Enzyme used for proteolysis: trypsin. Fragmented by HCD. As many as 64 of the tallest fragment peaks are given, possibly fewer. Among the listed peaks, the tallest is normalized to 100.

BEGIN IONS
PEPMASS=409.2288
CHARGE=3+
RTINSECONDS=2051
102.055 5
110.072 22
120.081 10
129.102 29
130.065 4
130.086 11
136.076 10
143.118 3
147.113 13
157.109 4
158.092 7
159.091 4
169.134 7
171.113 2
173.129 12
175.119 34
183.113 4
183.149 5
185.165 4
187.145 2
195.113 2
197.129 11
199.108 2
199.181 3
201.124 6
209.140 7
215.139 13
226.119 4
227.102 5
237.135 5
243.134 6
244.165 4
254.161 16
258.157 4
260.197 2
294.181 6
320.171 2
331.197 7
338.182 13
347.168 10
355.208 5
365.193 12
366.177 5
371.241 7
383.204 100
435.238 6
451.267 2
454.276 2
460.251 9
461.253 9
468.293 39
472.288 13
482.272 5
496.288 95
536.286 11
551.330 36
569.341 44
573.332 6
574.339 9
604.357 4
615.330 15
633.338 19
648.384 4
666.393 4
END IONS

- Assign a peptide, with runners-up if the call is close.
  RPELPPTLM[Oxidation]R (confidence 0.99)

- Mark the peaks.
  - 102.055: imm E
- 157.109: y(1)-H2O
- 158.092: y(1)-NH3
- 171.113: int PT-CO
- 175.119: y(1)
- 187.145: int TL-CO
- 195.113: int PP
- 197.129: int TL-H2O
- 199.108: int PT
- 215.139: int TL
- 227.102: int PE
- 237.135: b(2)-NH3
- 243.134: int EL
- 254.161: b(2)
- 258.157: y(2)-CH4SO
- 355.208: a(3)
- 365.193: b(3)-H2O
- 366.177: b(3)-NH3
- 371.241: y(3)-CH4SO
- 383.204: b(3)
- 435.238: y(3)
- 468.293: a(4)
- 472.288: y(4)-CH4SO
- 496.288: b(4)
- 536.286: y(4)
- 569.341: y(5)-CH4SO
- 615.330: y(5)-H2O
- 633.338: y(5)
- 666.393: y(6)-CH4SO

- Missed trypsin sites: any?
  Missed cleavages: none.

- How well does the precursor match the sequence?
  We calculate m/z 409.2289, so the error is -0.3 ppm.

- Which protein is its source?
  Kanadaptin (SLC4A1AP, Q9BWU0, Homo sapiens), residues 577 to 586.